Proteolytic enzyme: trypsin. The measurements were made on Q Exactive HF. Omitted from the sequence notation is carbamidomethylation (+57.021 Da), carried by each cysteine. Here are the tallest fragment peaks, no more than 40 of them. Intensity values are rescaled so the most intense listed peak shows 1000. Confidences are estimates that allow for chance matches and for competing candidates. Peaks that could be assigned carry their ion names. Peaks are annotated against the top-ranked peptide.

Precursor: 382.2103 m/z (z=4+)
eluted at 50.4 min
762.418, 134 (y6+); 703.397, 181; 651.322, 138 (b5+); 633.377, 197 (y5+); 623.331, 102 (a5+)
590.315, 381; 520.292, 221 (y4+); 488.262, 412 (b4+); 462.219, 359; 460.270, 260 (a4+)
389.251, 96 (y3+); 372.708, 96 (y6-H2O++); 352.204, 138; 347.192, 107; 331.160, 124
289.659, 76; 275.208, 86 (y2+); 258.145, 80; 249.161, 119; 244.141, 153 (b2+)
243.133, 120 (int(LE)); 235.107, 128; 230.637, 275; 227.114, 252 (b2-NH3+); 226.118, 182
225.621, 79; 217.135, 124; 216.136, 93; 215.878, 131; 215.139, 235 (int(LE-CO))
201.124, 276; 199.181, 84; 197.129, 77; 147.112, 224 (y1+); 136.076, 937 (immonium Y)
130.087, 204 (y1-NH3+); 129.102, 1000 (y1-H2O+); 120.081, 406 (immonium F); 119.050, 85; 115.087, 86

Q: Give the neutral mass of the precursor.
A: Evaluating 4 × (m/z − 1.00728) gives 1524.812 Da.

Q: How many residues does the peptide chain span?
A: Number of residues: 12.

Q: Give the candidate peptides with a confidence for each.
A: SRPFYLEIMNKK (99%)
Probably co-isolated: SKDFDDIIKDAEK (4+, m/z 381.69): b2+ = 216.136, b3+ = 331.160, y3+ = 347.192, y4+ = 462.219, y5+ = 590.315, y6+ = 703.397